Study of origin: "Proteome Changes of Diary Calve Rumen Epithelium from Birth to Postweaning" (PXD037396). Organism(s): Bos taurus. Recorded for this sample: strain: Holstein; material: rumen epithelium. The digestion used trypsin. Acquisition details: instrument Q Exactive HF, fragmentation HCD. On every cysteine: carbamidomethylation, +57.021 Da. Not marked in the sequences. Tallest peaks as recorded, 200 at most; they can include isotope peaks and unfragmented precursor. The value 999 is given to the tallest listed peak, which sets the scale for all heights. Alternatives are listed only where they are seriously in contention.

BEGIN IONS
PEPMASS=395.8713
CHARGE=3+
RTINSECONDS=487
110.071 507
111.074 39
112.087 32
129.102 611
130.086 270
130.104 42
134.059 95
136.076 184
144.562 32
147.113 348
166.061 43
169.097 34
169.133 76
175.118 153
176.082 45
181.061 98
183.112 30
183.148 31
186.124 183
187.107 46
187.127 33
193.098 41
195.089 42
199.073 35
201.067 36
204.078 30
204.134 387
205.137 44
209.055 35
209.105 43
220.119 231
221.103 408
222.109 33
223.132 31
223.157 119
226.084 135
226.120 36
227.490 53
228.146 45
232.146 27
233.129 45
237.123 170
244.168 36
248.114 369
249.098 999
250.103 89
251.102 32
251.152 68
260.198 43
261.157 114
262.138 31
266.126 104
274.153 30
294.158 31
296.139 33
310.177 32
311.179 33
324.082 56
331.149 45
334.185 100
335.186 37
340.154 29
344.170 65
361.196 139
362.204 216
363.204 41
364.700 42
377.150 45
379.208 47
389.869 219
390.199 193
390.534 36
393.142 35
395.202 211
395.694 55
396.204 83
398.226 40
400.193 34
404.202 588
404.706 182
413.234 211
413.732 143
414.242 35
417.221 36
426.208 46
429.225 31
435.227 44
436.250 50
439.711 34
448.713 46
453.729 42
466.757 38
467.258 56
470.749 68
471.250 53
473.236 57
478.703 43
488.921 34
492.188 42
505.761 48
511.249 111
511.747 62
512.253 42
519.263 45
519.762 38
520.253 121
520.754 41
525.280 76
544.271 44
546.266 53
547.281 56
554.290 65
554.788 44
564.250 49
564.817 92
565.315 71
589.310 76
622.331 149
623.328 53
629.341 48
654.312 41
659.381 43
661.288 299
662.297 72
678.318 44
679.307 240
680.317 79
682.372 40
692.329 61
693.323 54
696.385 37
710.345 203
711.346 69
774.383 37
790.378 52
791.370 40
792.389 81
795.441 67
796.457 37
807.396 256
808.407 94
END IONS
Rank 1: QHIPYREDK
Estimated probability: 99%
Formula: C52H80N16O16
Precursor mass error: -1.5 ppm
Bonds covered: 6 of 8
Measured neutral mass: 1184.592 Da
Order not shown by the fragments: Q1-H2, R6-E7
Assignments: 110.071 is immonium H, 111.074 is immonium H isotope, 112.087 is immonium R-NH3, 129.102 is y1-H2O, 130.086 is y1-NH3, 130.104 is y1-H2O isotope, 136.076 is immonium Y, 147.113 is y1, 223.157 is internal-HI-CO, 248.114 is b2-H2O, 249.098 is b2-NH3, 250.103 is b2-NH3 isotope, 251.152 is internal-HI, 262.138 is y2, 266.126 is b2, 361.196 is b3-H2O, 379.208 is b3, 389.869 is p-H2O+++, 390.199 is p-NH3+++, 390.534 is p-NH3+++ isotope, 404.202 is y6++, 404.706 is y6++ isotope, 417.221 is internal-PYR, 453.729 is b7-H2O++, 511.249 is b8-H2O++, 511.747 is b8-H2O++ isotope, 512.253 is b8-H2O++ 2nd isotope, 520.253 is b8++, 520.754 is b8++ isotope, 546.266 is internal-PYRE, 547.281 is y4, 692.329 is y5-H2O, 693.323 is y5-NH3, 710.345 is y5, 711.346 is y5 isotope, 790.378 is y6-NH3, 807.396 is y6, 808.407 is y6 isotope